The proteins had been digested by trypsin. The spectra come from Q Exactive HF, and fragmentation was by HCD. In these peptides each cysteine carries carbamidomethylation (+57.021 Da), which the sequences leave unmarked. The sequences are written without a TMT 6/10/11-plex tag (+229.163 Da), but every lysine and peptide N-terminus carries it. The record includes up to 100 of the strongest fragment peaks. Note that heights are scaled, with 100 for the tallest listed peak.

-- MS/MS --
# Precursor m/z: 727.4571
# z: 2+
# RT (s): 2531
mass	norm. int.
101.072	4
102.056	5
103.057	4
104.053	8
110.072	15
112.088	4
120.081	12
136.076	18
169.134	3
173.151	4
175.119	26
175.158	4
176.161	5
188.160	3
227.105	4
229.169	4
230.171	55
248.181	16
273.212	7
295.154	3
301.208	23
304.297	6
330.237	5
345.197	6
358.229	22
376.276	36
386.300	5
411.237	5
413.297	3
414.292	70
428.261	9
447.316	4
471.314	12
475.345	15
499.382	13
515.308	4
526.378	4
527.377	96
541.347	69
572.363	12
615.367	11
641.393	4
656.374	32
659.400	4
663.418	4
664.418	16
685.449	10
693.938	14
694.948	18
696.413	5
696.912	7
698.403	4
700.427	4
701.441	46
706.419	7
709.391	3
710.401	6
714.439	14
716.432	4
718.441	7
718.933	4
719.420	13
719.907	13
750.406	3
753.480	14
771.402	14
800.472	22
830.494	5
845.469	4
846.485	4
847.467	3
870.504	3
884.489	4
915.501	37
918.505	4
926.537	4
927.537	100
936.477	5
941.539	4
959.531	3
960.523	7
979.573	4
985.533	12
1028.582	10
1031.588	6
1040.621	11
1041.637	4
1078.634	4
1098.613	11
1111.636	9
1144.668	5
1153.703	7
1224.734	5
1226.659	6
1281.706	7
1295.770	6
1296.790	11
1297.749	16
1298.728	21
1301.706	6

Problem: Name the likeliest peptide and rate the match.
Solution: ALIPEPEVK (99%)

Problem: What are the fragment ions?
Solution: {"102.056": "Imm-E", "230.171": "cleaved tag", "273.212": "a1", "301.208": "b1", "376.276": "y1", "386.300": "a2", "414.292": "b2", "475.345": "y2", "499.382": "a3", "527.377": "b3", "701.441": "y4", "927.537": "y6", "979.573": "b7", "1040.621": "y7", "1078.634": "b8", "1153.703": "y8"}

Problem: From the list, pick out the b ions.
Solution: b1, b2, b3, b7 and b8.

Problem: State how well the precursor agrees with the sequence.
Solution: That is an error of +2.7 ppm, since the calculated m/z is 727.4552.